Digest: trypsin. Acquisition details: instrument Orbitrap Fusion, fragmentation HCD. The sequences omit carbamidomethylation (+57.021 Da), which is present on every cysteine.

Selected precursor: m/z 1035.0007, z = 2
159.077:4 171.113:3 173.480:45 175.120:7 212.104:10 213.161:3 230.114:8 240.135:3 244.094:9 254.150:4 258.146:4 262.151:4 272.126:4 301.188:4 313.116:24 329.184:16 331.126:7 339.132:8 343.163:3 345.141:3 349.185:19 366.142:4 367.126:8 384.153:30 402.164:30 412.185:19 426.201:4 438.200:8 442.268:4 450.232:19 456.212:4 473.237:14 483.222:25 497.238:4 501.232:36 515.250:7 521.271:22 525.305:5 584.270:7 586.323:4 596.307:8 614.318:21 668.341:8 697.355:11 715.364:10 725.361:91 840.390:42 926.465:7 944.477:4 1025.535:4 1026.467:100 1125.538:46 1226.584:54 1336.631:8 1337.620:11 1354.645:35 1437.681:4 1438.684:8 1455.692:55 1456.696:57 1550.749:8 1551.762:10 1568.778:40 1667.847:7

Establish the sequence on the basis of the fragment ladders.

The precursor at m/z 1035.0007, charge 2+, has a neutral mass of 2067.987 Da.

y series, C-terminal end first, starting from the mass of water plus a proton (19.018):
y1 175.120: +156.102 = R
y2 262.151: +87.031 = S
y3 349.185: +87.034 = S
y4 450.232: +101.047 = T
y5 521.271: +71.039 = A
y6 668.341: +147.070 = F
y7 725.361: +57.020 = G
y8 840.390: +115.029 = D
y9 1026.467: +186.077 = W
y10 1125.538: +99.071 = V
y11 1226.584: +101.046 = T
y12 1354.645: +128.061 = Q
y13 1455.692: +101.047 = T
y14 1568.778: +113.086 = L/I
y15 1667.847: +99.069 = V
Step from the final y ion to the whole peptide (MH+): 401.15 = an unread stretch

The b-ion series, read from the N-terminus, with a start of 1.007 (one proton):
b 244.094: +243.087 = a gap that may be D + Q, or E + N, or G + W (this step gives no order)
b 331.126: +87.032 = S
b 402.164: +71.038 = A
b 501.232: +99.068 = V
b 614.318: +113.086 = L/I
b 715.364: +101.046 = T
b 944.477: +229.113 = a gap that may be Q + T (this step gives no order)

That gives <243.087>SAVLTQTVWDGFATSSR; these steps do not settle the rest. L = Leu or Ile.

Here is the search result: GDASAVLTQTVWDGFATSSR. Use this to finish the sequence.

243.087 = GDA (calculated 243.086)
The whole peptide comes to 2067.986 Da, against 2067.987 measured.

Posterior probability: 0.99
Peak annotations:
y9+ 1026.467
y7+ 725.361
y13+ iso1 1456.696
y13+ 1455.692
y11+ 1226.584
y10+ 1125.538
y8+ 840.390
y14+ 1568.778
b6+ 501.232
y12+ 1354.645
b5+ 402.164
b5-H2O+ 384.153
b6-H2O+ 483.222
b4-H2O+ 313.116
y5+ 521.271
b7+ 614.318
y3+ 349.185
y4+ 450.232
QTV internal 329.184
a6+ 473.237
y12-NH3+ 1337.620
b8-H2O+ 697.355
y14-NH3+ 1551.762
TQ-H2O internal 212.104
b8+ 715.364
b3+ 244.094
TQ internal 230.114
y12-H2O+ 1336.631
b7-H2O+ 596.307
y6+ 668.341
b4+ 331.126
y15+ 1667.847
y1+ 175.120
b10-H2O+ 926.465
SAV internal 258.146
y13-H2O+ 1437.681
AS internal 159.077
b11-H2O+ 1025.535
b10+ 944.477
y2+ 262.151
a7+ 586.323
VLTQ internal 442.268
AV internal 171.113
SAV-H2O internal 240.135
VL internal 213.161
DASA internal 345.141